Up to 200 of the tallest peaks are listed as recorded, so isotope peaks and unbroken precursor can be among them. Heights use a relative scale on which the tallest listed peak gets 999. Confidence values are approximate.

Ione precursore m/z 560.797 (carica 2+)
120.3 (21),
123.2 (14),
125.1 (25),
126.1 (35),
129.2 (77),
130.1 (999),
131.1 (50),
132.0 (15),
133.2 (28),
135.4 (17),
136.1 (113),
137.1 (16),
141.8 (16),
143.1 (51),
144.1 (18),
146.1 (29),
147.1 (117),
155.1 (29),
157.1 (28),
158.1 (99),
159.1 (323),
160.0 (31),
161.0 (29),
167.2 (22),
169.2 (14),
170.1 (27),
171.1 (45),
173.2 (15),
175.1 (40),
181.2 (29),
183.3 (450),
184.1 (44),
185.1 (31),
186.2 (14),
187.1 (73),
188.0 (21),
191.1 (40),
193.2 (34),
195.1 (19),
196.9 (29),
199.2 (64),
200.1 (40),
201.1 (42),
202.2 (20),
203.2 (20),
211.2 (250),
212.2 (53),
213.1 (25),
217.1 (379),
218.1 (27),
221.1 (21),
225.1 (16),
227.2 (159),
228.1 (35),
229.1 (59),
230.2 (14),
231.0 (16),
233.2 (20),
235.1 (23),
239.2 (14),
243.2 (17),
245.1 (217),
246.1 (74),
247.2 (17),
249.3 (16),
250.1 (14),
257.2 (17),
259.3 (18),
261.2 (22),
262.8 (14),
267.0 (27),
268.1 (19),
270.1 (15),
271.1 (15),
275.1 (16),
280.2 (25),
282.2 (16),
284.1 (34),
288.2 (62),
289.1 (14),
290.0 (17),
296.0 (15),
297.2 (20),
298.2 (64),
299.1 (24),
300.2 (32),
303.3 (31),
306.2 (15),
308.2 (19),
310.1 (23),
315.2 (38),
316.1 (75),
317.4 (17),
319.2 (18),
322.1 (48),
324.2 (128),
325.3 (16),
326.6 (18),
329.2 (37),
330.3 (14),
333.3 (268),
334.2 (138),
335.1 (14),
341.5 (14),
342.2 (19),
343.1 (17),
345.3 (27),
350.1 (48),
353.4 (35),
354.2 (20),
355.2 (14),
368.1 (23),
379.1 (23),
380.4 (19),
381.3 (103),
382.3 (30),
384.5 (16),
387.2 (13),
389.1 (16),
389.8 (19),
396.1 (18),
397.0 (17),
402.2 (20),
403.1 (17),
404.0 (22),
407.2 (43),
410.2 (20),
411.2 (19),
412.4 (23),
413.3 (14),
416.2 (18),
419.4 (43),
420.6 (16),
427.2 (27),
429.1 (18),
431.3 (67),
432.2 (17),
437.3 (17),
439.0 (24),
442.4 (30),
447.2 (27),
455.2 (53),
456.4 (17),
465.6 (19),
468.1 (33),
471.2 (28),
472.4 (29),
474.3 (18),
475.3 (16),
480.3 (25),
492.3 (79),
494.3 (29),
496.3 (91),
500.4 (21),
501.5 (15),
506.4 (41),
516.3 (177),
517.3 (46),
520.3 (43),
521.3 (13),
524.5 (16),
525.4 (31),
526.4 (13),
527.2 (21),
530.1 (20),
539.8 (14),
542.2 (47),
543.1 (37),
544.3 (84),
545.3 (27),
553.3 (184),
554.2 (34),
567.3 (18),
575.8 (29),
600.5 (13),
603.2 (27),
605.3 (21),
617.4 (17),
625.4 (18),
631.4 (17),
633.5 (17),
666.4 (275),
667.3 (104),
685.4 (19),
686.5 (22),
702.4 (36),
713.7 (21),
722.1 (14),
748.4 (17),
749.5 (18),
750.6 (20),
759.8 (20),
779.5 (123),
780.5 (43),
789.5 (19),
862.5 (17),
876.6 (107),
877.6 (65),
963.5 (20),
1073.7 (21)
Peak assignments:
m/z 130.1: y1-NH3
m/z 147.1: y1
m/z 217.1: a2
m/z 227.2: b2-H2O
m/z 245.1: b2
m/z 496.3: y9++
m/z 516.3: y4
m/z 517.3: y4 iso1
m/z 605.3: b6
m/z 702.4: y6
m/z 876.6: y8
m/z 877.6: y8 iso1
Proposed sequence: EDSSEGIKKK
Conf.: toss-up
Also possible: EGGPAHRAGLR, long shot
More than one sequence is compatible with the scan.

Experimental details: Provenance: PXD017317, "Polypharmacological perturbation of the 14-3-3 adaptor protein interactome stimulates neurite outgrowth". Species of origin: Rattus norvegicus. The study asks how semisynthetic fusicoccin-A derivatives, which promote neurite outgrowth, change the 14-3-3 protein interactome in neurons. Lysates of cultured rat cortical neurons were pulled down with GST-14-3-3 epsilon (wild type or the K49E binding mutant) in the presence of fusicoccin-A, FC-NCPC or ethanol vehicle, and the bound proteins were identified by LC-MS/MS. The sample: material: cortical neuron lysate; time: 7 days in vitro; extract: GST-14-3-3 epsilon pull-down. The digesting enzyme was trypsin. The mass spectrometer was Orbitrap Fusion. Fragment tolerance: 0.5 m/z.